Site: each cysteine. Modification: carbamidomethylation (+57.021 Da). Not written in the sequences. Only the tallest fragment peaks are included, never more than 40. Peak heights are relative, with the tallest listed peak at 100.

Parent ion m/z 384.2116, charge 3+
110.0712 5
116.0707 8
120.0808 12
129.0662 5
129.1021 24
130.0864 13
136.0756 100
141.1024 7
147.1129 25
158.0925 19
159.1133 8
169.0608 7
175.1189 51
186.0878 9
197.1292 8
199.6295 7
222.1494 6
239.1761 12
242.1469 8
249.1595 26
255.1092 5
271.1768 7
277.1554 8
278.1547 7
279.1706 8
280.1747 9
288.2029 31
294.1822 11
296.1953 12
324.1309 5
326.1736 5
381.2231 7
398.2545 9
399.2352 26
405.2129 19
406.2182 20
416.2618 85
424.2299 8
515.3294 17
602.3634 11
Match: YLQGSSVQLR (very high)
Modifications: none | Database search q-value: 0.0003 | Species: Homo sapiens | Order taken from the database: Y1-L2, G4-S5
Matched peaks:
175.1189: y1+
288.2029: y2+
416.2618: y3+
515.3294: y4+
602.3634: y5+
277.1554: b2+
405.2129: b3+
158.0925: y1-NH3+
271.1768: y2-NH3+
399.2352: y3-NH3+
249.1595: a2+
186.0878: int(QG)
136.0756: Y immonium

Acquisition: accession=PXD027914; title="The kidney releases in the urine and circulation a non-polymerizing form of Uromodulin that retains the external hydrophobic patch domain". Sample origin: Homo sapiens. Conditions of this sample: material: urine; method: Orbitrap Exploris 480, FAIMS 3 compensation voltages, 180 min gradient. Proteolytic enzyme: trypsin. The peptide ions were fragmented by HCD.